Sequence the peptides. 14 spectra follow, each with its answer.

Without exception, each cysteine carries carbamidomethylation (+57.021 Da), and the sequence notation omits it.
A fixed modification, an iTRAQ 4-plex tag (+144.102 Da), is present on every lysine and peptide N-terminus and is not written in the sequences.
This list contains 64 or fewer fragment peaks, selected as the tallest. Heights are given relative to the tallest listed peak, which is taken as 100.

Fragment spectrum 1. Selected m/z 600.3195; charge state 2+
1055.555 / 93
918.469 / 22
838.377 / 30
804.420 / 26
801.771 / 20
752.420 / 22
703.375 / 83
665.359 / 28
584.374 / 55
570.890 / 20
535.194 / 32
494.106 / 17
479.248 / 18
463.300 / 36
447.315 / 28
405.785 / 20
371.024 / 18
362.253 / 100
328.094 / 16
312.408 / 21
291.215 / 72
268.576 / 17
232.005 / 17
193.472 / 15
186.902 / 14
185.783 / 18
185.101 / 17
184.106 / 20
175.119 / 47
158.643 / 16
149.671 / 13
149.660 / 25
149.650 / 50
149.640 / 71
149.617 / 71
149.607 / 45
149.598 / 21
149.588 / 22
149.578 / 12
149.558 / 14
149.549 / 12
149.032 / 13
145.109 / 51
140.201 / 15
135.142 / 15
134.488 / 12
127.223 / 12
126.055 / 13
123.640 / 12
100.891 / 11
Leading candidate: HNTPEDAK
Probability: 90%
Calculated monoisotopic mass: 1198.6186 Da | Mass error: +4.9 ppm
Peak annotations: 145.109 = intact tag; 291.215 = y1; 362.253 = y2; 479.248 = b3-H2O; 703.375 = y5; 804.420 = y6; 838.377 = b6; 918.469 = y7

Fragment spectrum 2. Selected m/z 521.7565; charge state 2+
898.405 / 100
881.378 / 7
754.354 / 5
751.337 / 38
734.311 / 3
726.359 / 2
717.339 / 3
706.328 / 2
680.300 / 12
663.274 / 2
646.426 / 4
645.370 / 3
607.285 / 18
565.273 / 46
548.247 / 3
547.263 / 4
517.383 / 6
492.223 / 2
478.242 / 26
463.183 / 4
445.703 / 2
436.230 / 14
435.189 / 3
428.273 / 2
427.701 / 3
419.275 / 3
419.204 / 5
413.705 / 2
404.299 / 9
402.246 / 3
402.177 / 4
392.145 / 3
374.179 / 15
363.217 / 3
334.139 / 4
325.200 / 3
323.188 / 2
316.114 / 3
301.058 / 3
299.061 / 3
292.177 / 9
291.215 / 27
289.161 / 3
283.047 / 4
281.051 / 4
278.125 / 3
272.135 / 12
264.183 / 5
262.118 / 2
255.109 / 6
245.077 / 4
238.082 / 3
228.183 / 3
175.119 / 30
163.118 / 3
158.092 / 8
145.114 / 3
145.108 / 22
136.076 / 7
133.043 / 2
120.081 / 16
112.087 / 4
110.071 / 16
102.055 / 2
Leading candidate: FADEFNR
Probability: 99%
Calculated monoisotopic mass: 1041.5001 Da | Mass error: -1.6 ppm
Peak annotations: 102.055 = Imm-E; 112.087 = Imm-R-NH3; 120.081 = Imm-F; 145.108 = intact tag; 158.092 = y1-NH3; 175.119 = y1; 245.077 = internal DE; 262.118 = internal FN; 264.183 = a1; 272.135 = y2-NH3; 289.161 = y2; 292.177 = b1; 316.114 = internal ADE; 363.217 = b2; 392.145 = internal DEF; 419.204 = y3-NH3; 436.230 = y3; 463.183 = internal ADEF; 478.242 = b3; 547.263 = y4-H2O; 548.247 = y4-NH3; 565.273 = y4; 607.285 = b4; 663.274 = y5-NH3; 680.300 = y5; 726.359 = a5; 734.311 = y6-NH3; 751.337 = y6; 754.354 = b5

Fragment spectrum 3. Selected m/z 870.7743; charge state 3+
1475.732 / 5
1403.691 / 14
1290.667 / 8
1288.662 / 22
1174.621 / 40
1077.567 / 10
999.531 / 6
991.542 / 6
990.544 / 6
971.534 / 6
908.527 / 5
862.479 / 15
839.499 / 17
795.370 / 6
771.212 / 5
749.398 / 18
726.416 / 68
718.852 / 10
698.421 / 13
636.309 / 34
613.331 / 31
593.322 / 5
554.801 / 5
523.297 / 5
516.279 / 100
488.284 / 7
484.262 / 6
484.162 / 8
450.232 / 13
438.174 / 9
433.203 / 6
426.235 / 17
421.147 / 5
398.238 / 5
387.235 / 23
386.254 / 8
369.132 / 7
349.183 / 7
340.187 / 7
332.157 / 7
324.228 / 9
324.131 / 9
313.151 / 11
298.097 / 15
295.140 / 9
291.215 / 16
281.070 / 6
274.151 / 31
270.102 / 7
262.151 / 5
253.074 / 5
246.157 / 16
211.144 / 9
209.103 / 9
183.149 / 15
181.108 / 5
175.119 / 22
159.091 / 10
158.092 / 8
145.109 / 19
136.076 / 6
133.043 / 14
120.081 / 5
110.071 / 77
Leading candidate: ELEPLLCHADNPSQLIWTSSR
Probability: 99%
Calculated monoisotopic mass: 2609.3030 Da | Mass error: -0.7 ppm
Peak annotations: 110.071 = Imm-H; 133.043 = Imm-C(cam); 145.109 = intact tag; 158.092 = y1-NH3; 159.091 = Imm-W; 175.119 = y1; 181.108 = internal HA-CO; 183.149 = internal PL-CO; 209.103 = internal HA; 211.144 = internal PL; 246.157 = a1; 262.151 = y2; 270.102 = internal CH-CO; 274.151 = b1; 295.140 = internal PSQ-H2O; 298.097 = internal CH; 313.151 = internal PSQ; 324.131 = internal HAD; 324.228 = internal PLL; 332.157 = y3-NH3; 340.187 = internal LEP; 349.183 = y3; 369.132 = internal CHA; 387.235 = b2; 426.235 = internal PSQL; 433.203 = y4-NH3; 438.174 = internal HADN; 450.232 = y4; 484.162 = internal CHAD; 484.262 = internal PLLC; 488.284 = a3; 516.279 = b3; 613.331 = b4; 636.309 = y5; 698.421 = a5; 718.852 = b11^2; 726.416 = b5; 749.398 = y6; 839.499 = b6; 862.479 = y7; 971.534 = a7; 990.544 = y8; 991.542 = y8 isotope; 999.531 = b7; 1077.567 = y9; 1174.621 = y10; 1288.662 = y11; 1403.691 = y12

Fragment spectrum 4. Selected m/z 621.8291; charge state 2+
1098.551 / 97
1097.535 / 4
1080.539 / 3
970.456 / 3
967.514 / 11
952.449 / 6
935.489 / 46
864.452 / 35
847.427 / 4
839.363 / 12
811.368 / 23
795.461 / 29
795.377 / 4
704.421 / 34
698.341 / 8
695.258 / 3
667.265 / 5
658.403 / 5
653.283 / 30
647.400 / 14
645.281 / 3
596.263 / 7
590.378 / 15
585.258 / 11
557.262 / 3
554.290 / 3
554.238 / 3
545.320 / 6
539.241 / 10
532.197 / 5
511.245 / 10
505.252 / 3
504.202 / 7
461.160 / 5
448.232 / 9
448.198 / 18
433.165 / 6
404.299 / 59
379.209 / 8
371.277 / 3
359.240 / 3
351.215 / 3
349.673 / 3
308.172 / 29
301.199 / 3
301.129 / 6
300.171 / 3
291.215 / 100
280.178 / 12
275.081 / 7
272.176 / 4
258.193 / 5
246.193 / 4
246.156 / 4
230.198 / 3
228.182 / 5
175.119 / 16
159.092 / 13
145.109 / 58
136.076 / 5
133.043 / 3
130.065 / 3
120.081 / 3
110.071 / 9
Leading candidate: YACGGWLK
Probability: 98%
Calculated monoisotopic mass: 1241.6470 Da | Mass error: -2.7 ppm
Peak annotations: 133.043 = Imm-C(cam); 136.076 = Imm-Y; 145.109 = intact tag; 159.092 = Imm-W; 272.176 = internal WL-CO; 275.081 = internal CGG; 280.178 = a1; 291.215 = y1; 300.171 = internal WL; 301.129 = internal GGW; 308.172 = b1; 351.215 = a2; 379.209 = b2; 404.299 = y2; 461.160 = internal CGGW; 511.245 = a3; 539.241 = b3; 590.378 = y3; 596.263 = b4; 647.400 = y4; 653.283 = b5; 704.421 = y5; 811.368 = a6; 839.363 = b6; 847.427 = y6-NH3; 864.452 = y6; 935.489 = y7; 952.449 = b7

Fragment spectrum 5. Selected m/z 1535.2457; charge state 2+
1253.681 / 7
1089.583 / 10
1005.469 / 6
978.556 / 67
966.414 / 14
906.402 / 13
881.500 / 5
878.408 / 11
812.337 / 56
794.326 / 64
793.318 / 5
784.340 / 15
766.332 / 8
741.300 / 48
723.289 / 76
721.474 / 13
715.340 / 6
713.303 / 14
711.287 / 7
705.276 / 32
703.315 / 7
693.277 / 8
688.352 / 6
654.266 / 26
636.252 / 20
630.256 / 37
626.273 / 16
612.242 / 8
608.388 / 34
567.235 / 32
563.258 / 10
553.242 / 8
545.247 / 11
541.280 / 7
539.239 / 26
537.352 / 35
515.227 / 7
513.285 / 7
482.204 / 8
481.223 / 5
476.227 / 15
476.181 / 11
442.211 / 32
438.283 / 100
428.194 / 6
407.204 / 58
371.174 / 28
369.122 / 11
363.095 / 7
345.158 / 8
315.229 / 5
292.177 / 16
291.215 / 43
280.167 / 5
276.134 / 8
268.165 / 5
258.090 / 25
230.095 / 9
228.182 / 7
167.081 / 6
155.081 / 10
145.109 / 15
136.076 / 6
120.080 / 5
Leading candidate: FDCSSAPGICSDLYVFQPCLAVFK
Probability: 99%
Calculated monoisotopic mass: 3068.4690 Da | Mass error: +2.6 ppm
Peak annotations: 120.080 = Imm-F; 136.076 = Imm-Y; 145.109 = intact tag; 155.081 = internal PG; 230.095 = internal PC-CO; 258.090 = internal PC; 268.165 = internal PGI; 276.134 = internal FQ; 291.215 = y1; 292.177 = b1; 345.158 = internal CLA; 363.095 = internal DCS; 371.174 = internal PCL; 407.204 = b2; 428.194 = internal PGIC; 438.283 = y2; 442.211 = internal PCLA; 476.181 = internal ICSD; 515.227 = internal PGICS; 537.352 = y3; 539.239 = a3; 541.280 = internal PCLAV; 567.235 = b3; 608.388 = y4; 626.273 = a4; 630.256 = internal PGICSD; 636.252 = b4-H2O; 654.266 = b4; 688.352 = internal PCLAVF; 713.303 = a5; 721.474 = y5; 723.289 = b5-H2O; 741.300 = b5; 784.340 = a6; 794.326 = b6-H2O; 812.337 = b6; 881.500 = y6; 966.414 = b8; 978.556 = y7; 1089.583 = y8-NH3; 1253.681 = y9

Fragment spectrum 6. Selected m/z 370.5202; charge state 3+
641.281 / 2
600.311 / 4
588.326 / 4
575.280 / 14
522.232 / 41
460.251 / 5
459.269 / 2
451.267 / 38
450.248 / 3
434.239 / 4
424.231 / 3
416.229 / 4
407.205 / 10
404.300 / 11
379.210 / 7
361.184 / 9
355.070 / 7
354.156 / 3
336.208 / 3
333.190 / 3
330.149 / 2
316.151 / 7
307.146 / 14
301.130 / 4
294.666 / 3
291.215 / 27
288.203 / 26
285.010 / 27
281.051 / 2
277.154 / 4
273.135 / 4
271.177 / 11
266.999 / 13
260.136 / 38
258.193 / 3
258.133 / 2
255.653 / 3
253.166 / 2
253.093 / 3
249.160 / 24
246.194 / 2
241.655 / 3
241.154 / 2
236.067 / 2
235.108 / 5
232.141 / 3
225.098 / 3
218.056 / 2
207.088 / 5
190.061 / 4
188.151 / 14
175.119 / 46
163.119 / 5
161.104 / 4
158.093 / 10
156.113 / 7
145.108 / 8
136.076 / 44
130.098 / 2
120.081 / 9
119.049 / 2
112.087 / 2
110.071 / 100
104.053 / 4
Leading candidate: DFDHYIR
Probability: 99%
Calculated monoisotopic mass: 1108.5423 Da | Mass error: -3.2 ppm
Peak annotations: 110.071 = Imm-H; 112.087 = Imm-R-NH3; 120.081 = Imm-F; 136.076 = Imm-Y; 145.108 = intact tag; 158.093 = y1-NH3; 175.119 = y1; 225.098 = internal DH-CO; 232.141 = a1; 249.160 = internal YI-CO; 253.093 = internal DH; 260.136 = b1; 271.177 = y2-NH3; 273.135 = internal HY-CO; 277.154 = internal YI; 288.203 = y2; 294.666 = y4^2; 301.130 = internal HY; 330.149 = b4^2; 379.210 = a2; 407.205 = b2; 434.239 = y3-NH3; 451.267 = y3; 522.232 = b3; 588.326 = y4; 641.281 = b4-H2O

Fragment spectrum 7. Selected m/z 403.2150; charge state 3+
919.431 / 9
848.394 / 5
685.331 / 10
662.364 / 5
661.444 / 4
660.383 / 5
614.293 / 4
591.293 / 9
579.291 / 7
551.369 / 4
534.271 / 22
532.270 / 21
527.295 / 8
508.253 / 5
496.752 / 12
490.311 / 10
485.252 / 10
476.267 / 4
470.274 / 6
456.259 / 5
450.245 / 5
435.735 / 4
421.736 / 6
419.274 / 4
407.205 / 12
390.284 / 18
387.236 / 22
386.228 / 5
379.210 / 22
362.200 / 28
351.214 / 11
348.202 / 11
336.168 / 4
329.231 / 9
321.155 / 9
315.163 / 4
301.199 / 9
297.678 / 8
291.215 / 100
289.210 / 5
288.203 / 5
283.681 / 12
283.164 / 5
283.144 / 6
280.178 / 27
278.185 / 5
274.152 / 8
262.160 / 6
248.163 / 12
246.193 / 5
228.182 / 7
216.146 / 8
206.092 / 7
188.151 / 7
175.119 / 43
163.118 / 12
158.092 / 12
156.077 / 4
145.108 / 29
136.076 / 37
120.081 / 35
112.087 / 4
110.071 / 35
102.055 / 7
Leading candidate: APGDEM[Oxidation]RK
Probability: 90%
Calculated monoisotopic mass: 1206.6270 Da | Mass error: -3.2 ppm
Peak annotations: 102.055 = Imm-E; 112.087 = Imm-R-NH3; 145.108 = intact tag; 188.151 = a1; 216.146 = b1; 291.215 = y1; 297.678 = y3^2; 362.200 = y4^2; 485.252 = b4; 496.752 = y7^2; 614.293 = b5

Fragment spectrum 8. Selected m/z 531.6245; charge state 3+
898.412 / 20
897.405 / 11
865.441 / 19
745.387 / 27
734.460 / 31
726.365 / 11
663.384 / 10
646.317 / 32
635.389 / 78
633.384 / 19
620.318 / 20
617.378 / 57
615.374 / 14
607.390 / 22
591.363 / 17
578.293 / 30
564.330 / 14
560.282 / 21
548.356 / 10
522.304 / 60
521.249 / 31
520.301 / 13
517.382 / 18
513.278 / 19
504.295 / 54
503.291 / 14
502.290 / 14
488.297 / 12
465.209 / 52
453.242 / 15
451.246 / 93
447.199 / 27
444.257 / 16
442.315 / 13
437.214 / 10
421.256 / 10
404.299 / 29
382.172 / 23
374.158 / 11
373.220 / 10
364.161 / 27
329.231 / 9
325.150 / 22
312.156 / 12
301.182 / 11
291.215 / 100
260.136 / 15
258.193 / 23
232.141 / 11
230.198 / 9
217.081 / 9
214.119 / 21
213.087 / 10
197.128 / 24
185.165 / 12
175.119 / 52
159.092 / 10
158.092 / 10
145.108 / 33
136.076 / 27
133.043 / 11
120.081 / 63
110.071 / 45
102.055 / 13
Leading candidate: LHSFVSDDIFLR
Probability: 90%
Calculated monoisotopic mass: 1591.8480 Da | Mass error: +2.3 ppm
Peak annotations: 110.071 = Imm-H; 120.081 = Imm-F; 145.108 = intact tag; 158.092 = y1-NH3; 175.119 = y1; 230.198 = a1; 258.193 = b1; 548.356 = y4; 663.384 = y5; 865.441 = y7

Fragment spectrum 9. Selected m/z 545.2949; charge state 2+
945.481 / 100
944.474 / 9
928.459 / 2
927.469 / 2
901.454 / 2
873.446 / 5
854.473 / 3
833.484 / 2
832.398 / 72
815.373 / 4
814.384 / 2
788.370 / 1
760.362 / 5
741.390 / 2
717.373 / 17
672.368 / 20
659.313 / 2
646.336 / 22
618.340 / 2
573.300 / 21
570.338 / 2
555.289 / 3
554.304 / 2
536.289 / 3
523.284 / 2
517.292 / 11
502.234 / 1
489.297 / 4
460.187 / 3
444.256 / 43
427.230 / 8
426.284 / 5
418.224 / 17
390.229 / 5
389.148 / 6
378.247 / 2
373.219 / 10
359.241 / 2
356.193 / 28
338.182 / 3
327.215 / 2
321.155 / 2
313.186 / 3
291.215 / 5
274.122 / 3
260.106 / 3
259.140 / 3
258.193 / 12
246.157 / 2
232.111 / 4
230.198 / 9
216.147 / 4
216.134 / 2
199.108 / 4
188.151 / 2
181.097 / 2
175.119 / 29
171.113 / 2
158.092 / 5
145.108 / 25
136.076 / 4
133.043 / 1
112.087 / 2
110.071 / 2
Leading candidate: LCVEAPTR
Probability: 99%
Calculated monoisotopic mass: 1088.5770 Da | Mass error: -1.6 ppm
Peak annotations: 112.087 = Imm-R-NH3; 133.043 = Imm-C(cam); 145.108 = intact tag; 158.092 = y1-NH3; 171.113 = internal PT-CO; 175.119 = y1; 181.097 = internal PT-H2O; 199.108 = internal PT; 230.198 = a1; 232.111 = internal CV-CO; 258.193 = b1; 259.140 = y2-NH3; 260.106 = internal CV; 356.193 = y3-NH3; 373.219 = y3; 389.148 = internal CVE; 390.229 = a2; 418.224 = b2; 427.230 = y4-NH3; 444.256 = y4; 460.187 = internal CVEA; 489.297 = a3; 517.292 = b3; 536.289 = precursor-H2O^2; 555.289 = y5-H2O; 573.300 = y5; 618.340 = a4; 646.336 = b4; 672.368 = y6; 717.373 = b5; 814.384 = y7-H2O; 815.373 = y7-NH3; 832.398 = y7

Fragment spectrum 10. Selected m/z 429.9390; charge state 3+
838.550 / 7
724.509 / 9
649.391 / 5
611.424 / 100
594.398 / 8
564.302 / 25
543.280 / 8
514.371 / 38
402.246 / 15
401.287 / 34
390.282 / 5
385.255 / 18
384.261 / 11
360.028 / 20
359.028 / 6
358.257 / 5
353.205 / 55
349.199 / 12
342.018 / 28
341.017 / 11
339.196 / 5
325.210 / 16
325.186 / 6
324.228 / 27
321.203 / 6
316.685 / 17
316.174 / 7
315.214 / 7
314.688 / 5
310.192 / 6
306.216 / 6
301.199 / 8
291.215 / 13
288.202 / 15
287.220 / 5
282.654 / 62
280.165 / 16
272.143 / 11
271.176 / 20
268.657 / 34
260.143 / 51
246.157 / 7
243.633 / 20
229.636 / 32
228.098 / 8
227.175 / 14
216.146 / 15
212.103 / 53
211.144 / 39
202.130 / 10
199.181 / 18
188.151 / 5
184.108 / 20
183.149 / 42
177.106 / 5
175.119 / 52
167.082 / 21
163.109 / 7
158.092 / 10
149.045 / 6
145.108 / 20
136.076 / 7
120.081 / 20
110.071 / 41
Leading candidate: AHPNLPILIR
Probability: 99%
Calculated monoisotopic mass: 1286.7945 Da | Mass error: +0.5 ppm
Peak annotations: 110.071 = Imm-H; 145.108 = intact tag; 158.092 = y1-NH3; 175.119 = y1; 177.106 = b2^2; 183.149 = internal LP-CO; 184.108 = internal PN-CO; 188.151 = a1; 199.181 = internal IL-CO; 211.144 = internal LP; 212.103 = internal PN; 216.146 = b1; 227.175 = internal IL; 271.176 = y2-NH3; 282.654 = b4^2; 288.202 = y2; 306.216 = y5^2; 324.228 = internal LPI; 325.186 = internal PNL; 325.210 = a2; 339.196 = b5^2; 353.205 = b2; 384.261 = y3-NH3; 401.287 = y3; 514.371 = y4; 564.302 = b4; 594.398 = y5-NH3; 611.424 = y5; 724.509 = y6; 838.550 = y7

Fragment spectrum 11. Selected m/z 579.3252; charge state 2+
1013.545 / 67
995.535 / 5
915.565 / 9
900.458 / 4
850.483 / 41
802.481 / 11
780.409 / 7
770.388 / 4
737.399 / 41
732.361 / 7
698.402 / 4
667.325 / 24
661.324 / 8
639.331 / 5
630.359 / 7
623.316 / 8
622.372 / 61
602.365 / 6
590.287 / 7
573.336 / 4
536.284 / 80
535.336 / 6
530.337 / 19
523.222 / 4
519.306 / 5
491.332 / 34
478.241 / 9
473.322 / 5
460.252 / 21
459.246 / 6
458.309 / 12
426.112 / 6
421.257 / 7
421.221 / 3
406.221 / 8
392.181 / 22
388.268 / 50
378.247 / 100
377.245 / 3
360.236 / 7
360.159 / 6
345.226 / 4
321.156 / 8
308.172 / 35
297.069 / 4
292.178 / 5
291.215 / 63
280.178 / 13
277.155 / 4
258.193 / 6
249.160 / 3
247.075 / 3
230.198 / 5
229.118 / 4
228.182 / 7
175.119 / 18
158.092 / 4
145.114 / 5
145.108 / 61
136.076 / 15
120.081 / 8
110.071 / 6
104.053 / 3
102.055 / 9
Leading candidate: YLDMISK
Probability: 99%
Calculated monoisotopic mass: 1156.6406 Da | Mass error: -4.1 ppm
Peak annotations: 104.053 = Imm-M; 136.076 = Imm-Y; 145.108 = intact tag; 229.118 = internal LD; 247.075 = internal DM; 280.178 = a1; 291.215 = y1; 308.172 = b1; 360.159 = internal LDM; 360.236 = y2-H2O; 378.247 = y2; 421.257 = b2; 473.322 = y3-H2O; 491.332 = y3; 536.284 = b3; 622.372 = y4; 639.331 = a4; 667.325 = b4; 737.399 = y5; 780.409 = b5; 850.483 = y6

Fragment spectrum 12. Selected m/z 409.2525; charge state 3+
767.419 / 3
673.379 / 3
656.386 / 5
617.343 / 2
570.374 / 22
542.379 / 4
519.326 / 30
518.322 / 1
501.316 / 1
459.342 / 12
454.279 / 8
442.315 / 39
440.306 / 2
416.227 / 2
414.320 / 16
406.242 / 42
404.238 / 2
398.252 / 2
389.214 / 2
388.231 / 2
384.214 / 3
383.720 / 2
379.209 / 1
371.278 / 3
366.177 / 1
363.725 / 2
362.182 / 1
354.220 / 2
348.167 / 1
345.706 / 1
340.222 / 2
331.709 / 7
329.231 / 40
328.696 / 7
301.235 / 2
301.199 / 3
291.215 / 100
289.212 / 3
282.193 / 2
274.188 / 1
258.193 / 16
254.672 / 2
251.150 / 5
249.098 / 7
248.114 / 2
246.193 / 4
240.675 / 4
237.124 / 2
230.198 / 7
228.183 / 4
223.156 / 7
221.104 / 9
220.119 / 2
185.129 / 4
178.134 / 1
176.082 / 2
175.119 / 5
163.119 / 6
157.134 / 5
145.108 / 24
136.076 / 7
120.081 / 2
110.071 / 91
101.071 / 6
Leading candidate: IAIQHLDK
Probability: 90%
Calculated monoisotopic mass: 1224.7434 Da | Mass error: -6.3 ppm
Peak annotations: 101.071 = Imm-Q; 110.071 = Imm-H; 145.108 = intact tag; 157.134 = internal AI-CO; 185.129 = internal AI; 223.156 = internal HL-CO; 230.198 = a1; 251.150 = internal HL; 258.193 = b1; 274.188 = y1-NH3; 291.215 = y1; 301.235 = a2; 328.696 = y4^2; 329.231 = b2; 345.706 = b5-NH3^2; 354.220 = b5^2; 366.177 = internal HLD; 379.209 = internal IQH; 383.720 = y5-H2O^2; 384.214 = y5-NH3^2; 388.231 = y2-H2O; 389.214 = y2-NH3; 406.242 = y2; 414.320 = a3; 442.315 = b3; 501.316 = y3-H2O; 519.326 = y3; 542.379 = a4; 570.374 = b4; 656.386 = y4; 767.419 = y5-NH3

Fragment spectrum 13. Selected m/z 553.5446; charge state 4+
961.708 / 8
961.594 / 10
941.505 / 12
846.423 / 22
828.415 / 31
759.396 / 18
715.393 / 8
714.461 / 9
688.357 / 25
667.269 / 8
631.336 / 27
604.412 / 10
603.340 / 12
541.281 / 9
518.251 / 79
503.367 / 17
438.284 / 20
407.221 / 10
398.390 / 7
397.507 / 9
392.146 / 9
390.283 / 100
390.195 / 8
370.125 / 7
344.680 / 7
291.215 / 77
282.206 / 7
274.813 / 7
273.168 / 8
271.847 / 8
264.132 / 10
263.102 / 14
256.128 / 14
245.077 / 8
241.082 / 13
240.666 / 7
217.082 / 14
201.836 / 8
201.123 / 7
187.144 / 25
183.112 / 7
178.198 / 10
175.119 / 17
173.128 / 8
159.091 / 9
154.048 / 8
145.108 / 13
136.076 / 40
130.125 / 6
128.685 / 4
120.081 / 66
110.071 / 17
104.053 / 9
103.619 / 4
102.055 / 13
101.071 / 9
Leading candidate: NMQIGASLFDEEGATIVK
Probability: 99%
Calculated monoisotopic mass: 2210.1497 Da | Mass error: -0.2 ppm
Peak annotations: 101.071 = Imm-Q; 102.055 = Imm-E; 104.053 = Imm-M; 120.081 = Imm-F; 145.108 = intact tag; 173.128 = internal SL-CO; 183.112 = internal SL-H2O; 201.123 = internal SL; 217.082 = internal DE-CO; 245.077 = internal DE; 263.102 = internal FD; 291.215 = y1; 390.195 = b2; 390.283 = y2; 392.146 = internal FDE; 503.367 = y3; 518.251 = b3; 603.340 = a4; 604.412 = y4; 631.336 = b4; 688.357 = b5; 714.461 = y6-H2O; 759.396 = b6; 828.415 = b7-H2O; 846.423 = b7; 941.505 = b8-H2O

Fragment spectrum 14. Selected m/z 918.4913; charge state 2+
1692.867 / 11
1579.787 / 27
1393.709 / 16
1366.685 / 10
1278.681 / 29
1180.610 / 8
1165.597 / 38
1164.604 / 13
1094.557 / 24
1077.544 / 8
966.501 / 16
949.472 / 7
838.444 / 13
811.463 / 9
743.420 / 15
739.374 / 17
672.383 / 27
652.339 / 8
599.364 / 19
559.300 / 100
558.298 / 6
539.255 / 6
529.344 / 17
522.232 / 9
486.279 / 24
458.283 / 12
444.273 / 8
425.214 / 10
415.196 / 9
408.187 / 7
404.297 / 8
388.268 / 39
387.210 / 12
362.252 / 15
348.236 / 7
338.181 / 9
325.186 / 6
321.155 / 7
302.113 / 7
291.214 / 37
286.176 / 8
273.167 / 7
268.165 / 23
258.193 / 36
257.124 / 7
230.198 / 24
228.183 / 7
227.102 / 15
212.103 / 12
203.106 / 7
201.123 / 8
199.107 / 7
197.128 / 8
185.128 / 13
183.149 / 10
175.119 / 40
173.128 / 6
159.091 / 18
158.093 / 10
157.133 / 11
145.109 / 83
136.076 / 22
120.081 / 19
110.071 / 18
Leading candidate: LWLDGYSVNDAVALR
Probability: 85%
Calculated monoisotopic mass: 1834.9699 Da | Mass error: -1.0 ppm
Peak annotations: 136.076 = Imm-Y; 145.109 = intact tag; 158.093 = y1-NH3; 159.091 = Imm-W; 175.119 = y1; 230.198 = a1; 258.193 = b1; 444.273 = b2; 529.344 = y5; 672.383 = b4; 1164.604 = y11

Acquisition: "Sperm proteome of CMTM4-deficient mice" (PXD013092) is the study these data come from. Species: Mus musculus. Sample conditions: material: sperm; itraq mix: Cmtm4 knockout and wild type. The digestion used trypsin. Data were collected on Q Exactive.